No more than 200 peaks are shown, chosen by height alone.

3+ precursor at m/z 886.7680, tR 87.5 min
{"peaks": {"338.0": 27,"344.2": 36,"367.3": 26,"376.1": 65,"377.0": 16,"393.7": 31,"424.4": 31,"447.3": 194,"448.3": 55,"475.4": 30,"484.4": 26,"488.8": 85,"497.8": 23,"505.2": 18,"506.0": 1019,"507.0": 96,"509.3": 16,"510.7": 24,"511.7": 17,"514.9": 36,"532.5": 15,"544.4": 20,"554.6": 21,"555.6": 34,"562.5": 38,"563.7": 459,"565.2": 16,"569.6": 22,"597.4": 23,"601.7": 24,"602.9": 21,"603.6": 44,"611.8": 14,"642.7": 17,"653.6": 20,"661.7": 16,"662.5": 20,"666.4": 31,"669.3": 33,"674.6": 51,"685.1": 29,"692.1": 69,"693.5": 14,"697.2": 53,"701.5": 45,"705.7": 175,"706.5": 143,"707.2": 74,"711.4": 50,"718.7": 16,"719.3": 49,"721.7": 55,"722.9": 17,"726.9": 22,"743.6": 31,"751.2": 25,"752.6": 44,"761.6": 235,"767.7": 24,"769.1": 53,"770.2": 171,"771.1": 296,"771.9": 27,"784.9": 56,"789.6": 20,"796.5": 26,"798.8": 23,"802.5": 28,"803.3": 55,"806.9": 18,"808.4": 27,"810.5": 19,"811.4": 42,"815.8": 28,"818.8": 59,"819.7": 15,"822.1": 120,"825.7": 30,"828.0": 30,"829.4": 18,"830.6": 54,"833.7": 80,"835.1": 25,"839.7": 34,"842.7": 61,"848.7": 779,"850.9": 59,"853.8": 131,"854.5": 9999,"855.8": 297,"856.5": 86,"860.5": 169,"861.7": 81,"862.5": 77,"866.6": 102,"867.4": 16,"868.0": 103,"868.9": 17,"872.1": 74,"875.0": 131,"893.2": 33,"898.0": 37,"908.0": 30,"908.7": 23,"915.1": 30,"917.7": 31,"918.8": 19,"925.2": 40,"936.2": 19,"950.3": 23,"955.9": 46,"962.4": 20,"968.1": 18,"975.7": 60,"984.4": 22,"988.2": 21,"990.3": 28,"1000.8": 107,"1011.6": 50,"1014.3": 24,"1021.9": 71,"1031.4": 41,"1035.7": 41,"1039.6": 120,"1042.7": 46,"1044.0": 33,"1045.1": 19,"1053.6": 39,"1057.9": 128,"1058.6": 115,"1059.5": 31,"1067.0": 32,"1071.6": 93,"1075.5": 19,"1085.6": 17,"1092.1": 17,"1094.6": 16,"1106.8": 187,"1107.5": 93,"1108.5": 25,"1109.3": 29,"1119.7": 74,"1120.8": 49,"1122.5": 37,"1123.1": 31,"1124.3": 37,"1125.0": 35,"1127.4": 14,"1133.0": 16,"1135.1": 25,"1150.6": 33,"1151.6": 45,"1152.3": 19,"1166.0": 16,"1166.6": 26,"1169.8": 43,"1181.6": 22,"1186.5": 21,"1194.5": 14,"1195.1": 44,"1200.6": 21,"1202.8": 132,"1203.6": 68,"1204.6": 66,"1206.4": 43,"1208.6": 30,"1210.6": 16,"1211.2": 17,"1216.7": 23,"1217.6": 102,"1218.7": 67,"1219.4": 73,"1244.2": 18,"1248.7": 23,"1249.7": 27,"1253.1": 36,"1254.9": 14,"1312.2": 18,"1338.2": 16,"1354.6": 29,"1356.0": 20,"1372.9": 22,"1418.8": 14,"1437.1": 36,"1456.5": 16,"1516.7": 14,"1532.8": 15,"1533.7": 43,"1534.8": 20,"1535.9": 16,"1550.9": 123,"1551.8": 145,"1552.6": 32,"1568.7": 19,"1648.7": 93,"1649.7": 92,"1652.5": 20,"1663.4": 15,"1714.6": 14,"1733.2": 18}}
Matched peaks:
mz,ion
506.0,y6++
563.7,y7++ +D
854.5,parent-H3PO4+++
Candidate peptides: {"(+229.16)-SK(+229.16)S(+79.97)YDEGLDDYREDAK(+229.16)": 0.45, "(+229.16)-S(+79.97)K(+229.16)SYDEGLDDYREDAK(+229.16)": 0.30, "(+229.16)-SK(+229.16)SY(+79.97)DEGLDDYREDAK(+229.16)": 0.10}
From protein: Rho GTPase-activating protein 21 (Arhgap21, Q6DFV3)
Species: Mus musculus
Precursor neutral mass: 2657.282 Da

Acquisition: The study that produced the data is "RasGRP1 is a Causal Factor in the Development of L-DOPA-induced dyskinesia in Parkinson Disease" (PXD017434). Sampled organism(s): Mus musculus. Recorded for this sample: material: striatum; treatment: L-DOPA; extract: phosphopeptide enrichment (Fe-NTA). The proteins had been digested by trypsin. The instrument was Orbitrap Fusion, and the fragmentation method was CID. Fragment masses are of low resolution, good to about 0.5 m/z.